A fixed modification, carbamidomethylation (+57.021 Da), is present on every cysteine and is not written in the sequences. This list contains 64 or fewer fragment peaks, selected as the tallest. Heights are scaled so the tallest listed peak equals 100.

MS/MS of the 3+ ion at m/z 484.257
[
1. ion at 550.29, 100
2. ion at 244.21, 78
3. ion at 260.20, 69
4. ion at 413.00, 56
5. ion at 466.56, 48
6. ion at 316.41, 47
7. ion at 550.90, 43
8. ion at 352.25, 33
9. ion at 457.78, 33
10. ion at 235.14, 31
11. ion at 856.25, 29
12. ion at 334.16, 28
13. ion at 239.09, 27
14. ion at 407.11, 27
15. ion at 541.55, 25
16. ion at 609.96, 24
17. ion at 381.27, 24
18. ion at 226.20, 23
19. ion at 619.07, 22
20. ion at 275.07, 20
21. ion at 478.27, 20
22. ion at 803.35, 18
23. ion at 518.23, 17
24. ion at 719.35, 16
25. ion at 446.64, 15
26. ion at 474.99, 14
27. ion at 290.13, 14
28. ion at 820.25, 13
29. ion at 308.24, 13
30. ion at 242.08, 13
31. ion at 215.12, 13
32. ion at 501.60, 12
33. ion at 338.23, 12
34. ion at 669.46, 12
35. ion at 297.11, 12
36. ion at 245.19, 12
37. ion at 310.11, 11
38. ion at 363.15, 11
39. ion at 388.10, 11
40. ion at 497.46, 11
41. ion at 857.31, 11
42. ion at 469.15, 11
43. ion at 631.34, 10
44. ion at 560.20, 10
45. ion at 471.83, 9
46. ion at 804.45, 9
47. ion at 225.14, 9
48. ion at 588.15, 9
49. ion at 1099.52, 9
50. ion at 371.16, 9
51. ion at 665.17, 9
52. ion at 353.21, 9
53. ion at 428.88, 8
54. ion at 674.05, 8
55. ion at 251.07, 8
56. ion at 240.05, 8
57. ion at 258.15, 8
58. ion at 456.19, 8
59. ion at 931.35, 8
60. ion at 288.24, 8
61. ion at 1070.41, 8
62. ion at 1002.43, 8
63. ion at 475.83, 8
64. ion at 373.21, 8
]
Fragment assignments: 244.21 -> y2, 381.27 -> y3, 518.23 -> y4, 631.34 -> y5, 931.35 -> y8, 466.56 -> y8++, 1002.43 -> y9, 1099.52 -> y10, 550.29 -> y10++, 619.07 -> y11++, 413.00 -> y11+++, 669.46 -> y12++, 215.12 -> b2, 352.25 -> b3, 225.14 -> b4++, 1070.41 -> b10, 226.20 -> y2-H2O, 609.96 -> y11-H2O++, 478.27 -> precursor-H2O+++
Interpretation: LTHPAQGDLHHPK, probability 0.99
Calculated monoisotopic mass: 1449.7477 Da | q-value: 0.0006 | Order not fixed by the main ion series: Q6-D8, P12-K13

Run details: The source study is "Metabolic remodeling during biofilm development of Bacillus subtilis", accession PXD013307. The sample comes from Bacillus subtilis subsp. subtilis NCIB 3610 = ATCC 6051 = DSM 10. Conditions of this sample: strain: NCIB 3610; material: pellicle biofilm cells; time: 28 h. Enzyme used for proteolysis: trypsin. Acquired with HCD fragmentation. Fragments were measured at unit resolution, so match them within 0.5 m/z.